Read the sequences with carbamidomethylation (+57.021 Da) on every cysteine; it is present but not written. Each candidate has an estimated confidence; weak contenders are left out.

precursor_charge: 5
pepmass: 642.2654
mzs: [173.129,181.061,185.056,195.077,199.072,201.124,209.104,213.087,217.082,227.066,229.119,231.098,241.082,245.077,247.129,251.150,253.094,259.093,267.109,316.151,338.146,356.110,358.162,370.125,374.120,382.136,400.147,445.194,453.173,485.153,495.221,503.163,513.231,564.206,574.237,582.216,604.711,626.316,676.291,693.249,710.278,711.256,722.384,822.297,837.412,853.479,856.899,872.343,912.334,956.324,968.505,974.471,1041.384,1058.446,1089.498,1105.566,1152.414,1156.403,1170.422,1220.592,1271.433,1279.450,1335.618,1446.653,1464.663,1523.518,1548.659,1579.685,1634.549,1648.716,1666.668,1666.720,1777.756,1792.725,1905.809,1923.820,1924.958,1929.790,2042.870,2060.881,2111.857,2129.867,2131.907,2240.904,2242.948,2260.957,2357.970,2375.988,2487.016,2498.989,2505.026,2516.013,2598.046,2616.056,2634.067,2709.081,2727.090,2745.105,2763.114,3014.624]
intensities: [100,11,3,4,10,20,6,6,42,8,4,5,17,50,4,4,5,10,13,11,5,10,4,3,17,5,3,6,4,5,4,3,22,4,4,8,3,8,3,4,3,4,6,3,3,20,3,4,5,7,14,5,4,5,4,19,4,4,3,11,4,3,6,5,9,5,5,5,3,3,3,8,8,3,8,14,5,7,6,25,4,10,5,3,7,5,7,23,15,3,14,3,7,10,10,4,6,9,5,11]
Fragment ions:
y2 +DL: 247.129
y4 +HE: 513.231
y5 +I: 626.316
y7 +VK: 853.479
y8 +D: 968.505
y9 +H: 1105.566
y10 +D: 1220.592
y11 +D: 1335.618
y12 +E: 1464.663
y13 +D: 1579.685
y14 +S: 1666.720
y16 +EQ: 1923.820
y17 +H: 2060.881
y18 +A: 2131.907
y19 +E: 2260.957
y20 +D: 2375.988
y21 +E: 2505.026
y22 +E: 2634.067
y23 +E: 2763.114
b2 +SI: 201.124
b3 +D: 316.151
b4 +E: 445.194
b5 +E: 574.237
y2-H2O: 229.119
y3-H2O: 358.162
y4-H2O: 495.221
y12-H2O: 1446.653
y14-H2O: 1648.716
y15-NH3: 1777.756
y16-H2O: 1905.809
y17-H2O: 2042.870
y19-H2O: 2242.948
y20-H2O: 2357.970
y21-H2O: 2487.016
y22-H2O: 2616.056
y23-H2O: 2745.105
a2: 173.129
internal AH: 209.104
internal DE-CO: 217.082
internal DE-H2O: 227.066
internal EE-CO: 231.098
internal EE-H2O: 241.082
internal DE: 245.077
internal IH: 251.150
internal DH: 253.094
internal EE: 259.093
internal HE: 267.109
internal EAH: 338.146
internal DEE-H2O: 356.110
internal DEE: 374.120
internal HED: 382.136
internal DEAH: 453.173
internal DEEE: 503.163
Proposed peptide: SIDEEEEDEAHEQSDEDDHDVKIHEDL (confidence 99%)
PTMs: none; Molecular formula: C129H191N35O61; Intensity explained: 75%; Cleavages seen: 21 of 26; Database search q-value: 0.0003; Protein match: Endoplasmic reticulum lectin 1 (CELE_Y105E8A.2, Q9NF22); Position in protein: 509-535

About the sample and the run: Species: Caenorhabditis elegans. Sample details: strain: syp-4::ha(ie29); gfp::cosa-1(meIs8); genotype: HA-tagged SYP-4, GFP-tagged COSA-1; material: meiotic nuclei from germline; time: young adult (48 hours after L1); medium: peptone-enriched nematode growth medium with E. coli OP50; treatment: bait: anti-HA antibody (SYP-4::HA); extract: anti-HA immunoprecipitation, in-gel digestion. Proteins were subjected to digestion with chymotrypsin.